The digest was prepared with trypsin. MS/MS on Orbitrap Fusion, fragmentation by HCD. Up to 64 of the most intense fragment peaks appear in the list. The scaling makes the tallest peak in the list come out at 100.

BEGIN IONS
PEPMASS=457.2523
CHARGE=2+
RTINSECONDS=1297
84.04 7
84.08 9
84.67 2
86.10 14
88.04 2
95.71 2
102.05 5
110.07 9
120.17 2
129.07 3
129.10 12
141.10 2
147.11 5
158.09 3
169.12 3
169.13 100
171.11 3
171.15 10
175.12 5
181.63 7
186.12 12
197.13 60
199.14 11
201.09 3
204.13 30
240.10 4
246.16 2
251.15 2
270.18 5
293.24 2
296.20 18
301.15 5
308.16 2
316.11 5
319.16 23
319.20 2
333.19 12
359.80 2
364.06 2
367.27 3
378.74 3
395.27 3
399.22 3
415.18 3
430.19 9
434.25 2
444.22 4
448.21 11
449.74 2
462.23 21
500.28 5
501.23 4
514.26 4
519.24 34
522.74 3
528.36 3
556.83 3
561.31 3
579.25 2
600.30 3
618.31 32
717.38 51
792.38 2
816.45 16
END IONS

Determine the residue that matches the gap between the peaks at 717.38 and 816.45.
gap=99.07; residue=valine (V); residue mass=99.07

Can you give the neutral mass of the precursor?
The expression (m/z − 1.00728) × 2 evaluates to 912.490 Da.

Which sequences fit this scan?
PVVVAEDGK
Match confidence: 0.99
Other possibilities: none

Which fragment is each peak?
- 147.11: y1
- 204.13: y2
- 319.16: y3
- 448.21: y4
- 519.24: y5
- 618.31: y6
- 717.38: y7
- 816.45: y8
- 197.13: b2
- 296.20: b3
- 395.27: b4
- 129.10: y1-H2O
- 186.12: y2-H2O
- 301.15: y3-H2O
- 430.19: y4-H2O
- 501.23: y5-H2O
- 600.30: y6-H2O
- 169.13: a2
- 367.27: a4
- 171.11: VA internal
- 171.15: VV-CO internal
- 199.14: VV internal
- 201.09: AE internal
- 270.18: VVA internal
- 316.11: AED internal
- 399.22: VVAE internal
- 415.18: VAED internal
- 84.04: imm E-H2O
- 84.08: imm K-NH3
- 88.04: imm D
- 102.05: imm E